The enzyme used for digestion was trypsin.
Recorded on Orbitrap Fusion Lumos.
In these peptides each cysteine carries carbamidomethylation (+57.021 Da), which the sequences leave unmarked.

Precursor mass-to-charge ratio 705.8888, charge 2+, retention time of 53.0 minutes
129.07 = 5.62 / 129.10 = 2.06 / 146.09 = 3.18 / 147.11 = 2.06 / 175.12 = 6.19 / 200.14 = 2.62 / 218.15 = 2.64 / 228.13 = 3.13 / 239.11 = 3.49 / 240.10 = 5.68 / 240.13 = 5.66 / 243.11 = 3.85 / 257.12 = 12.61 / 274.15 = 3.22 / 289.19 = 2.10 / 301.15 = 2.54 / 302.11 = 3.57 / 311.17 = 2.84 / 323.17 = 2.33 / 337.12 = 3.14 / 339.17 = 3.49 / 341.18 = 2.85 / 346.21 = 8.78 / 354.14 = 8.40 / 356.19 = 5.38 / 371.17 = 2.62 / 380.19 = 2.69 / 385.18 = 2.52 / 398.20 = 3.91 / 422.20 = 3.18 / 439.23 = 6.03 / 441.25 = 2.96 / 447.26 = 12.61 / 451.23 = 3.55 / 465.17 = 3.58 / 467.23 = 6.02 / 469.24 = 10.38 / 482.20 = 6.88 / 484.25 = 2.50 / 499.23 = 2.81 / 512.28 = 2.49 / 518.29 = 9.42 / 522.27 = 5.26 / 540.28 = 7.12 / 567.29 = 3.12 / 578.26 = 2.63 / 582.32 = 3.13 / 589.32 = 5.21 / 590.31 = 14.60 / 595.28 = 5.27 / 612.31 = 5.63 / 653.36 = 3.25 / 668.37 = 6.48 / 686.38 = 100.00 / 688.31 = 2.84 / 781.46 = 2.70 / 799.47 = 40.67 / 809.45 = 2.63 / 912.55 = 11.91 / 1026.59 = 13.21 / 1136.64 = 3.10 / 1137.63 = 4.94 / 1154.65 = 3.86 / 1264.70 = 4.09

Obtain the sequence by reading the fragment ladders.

Charge 2+ and m/z 705.8888 put the neutral mass of the precursor at 1409.763 Da.

y ladder, starting at 19.018 for water plus a proton, read from the C-terminus:
y1 147.11: +128.09 = K
y2 218.15: +71.04 = A
y3 289.19: +71.04 = A
y4 346.21: +57.02 = G
y5 447.26: +101.05 = T
y6 518.29: +71.03 = A
y8 686.38: +168.09 = a gap consistent with A + P
y9 799.47: +113.09 = L/I
y10 912.55: +113.08 = L/I
y11 1026.59: +114.04 = N
y12 1154.65: +128.06 = Q
From the final y ion to the full peptide (MH+): 256.12 = perhaps Q + Q

b series, N-terminal residue first, counted from a proton (1.007):
b(n) 129.07: +128.06 = a gap consistent with Q, or A + G
b(n) 257.12: +128.05 = Q
b(n) 385.18: +128.06 = Q
b(n) 499.23: +114.05 = N
b(n) 612.31: +113.08 = L/I

These steps get as far as {128.06}QQNLL{168.09}ATGAAK, leaving the gaps open. L is written for L/I.

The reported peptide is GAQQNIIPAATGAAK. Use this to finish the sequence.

128.06: GA, 128.059 by calculation
168.09: PA, 168.090 by calculation
The whole peptide comes to 1409.763 Da, against 1409.763 measured.

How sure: 0.99
Peak assignments: {"y8": 686.38, "y9": 799.47, "y11": 1026.59, "b3": 257.12, "y5": 447.26, "y10": 912.55, "internal PAATGA": 469.24, "y6": 518.29, "y4": 346.21, "b5-NH3": 482.20, "y8-H2O": 668.37, "b3-NH3": 240.10, "internal PAA": 240.13, "b6": 612.31, "b2": 129.07, "internal QNI": 356.19, "b6-NH3": 595.28, "y12-NH3": 1137.63, "y13-H2O": 1264.70, "internal PAATG": 398.20, "y12": 1154.65, "internal QN": 243.11, "b3-H2O": 239.11, "internal NI": 228.13, "y12-H2O": 1136.64, "internal PAAT": 341.18, "b5": 499.23, "y9-H2O": 781.46, "y2": 218.15, "y2-H2O": 200.14, "internal QQN": 371.17, "internal AATG": 301.15, "b4": 385.18, "internal QQNI": 484.25, "y3": 289.19, "y1-H2O": 129.10, "y1": 147.11}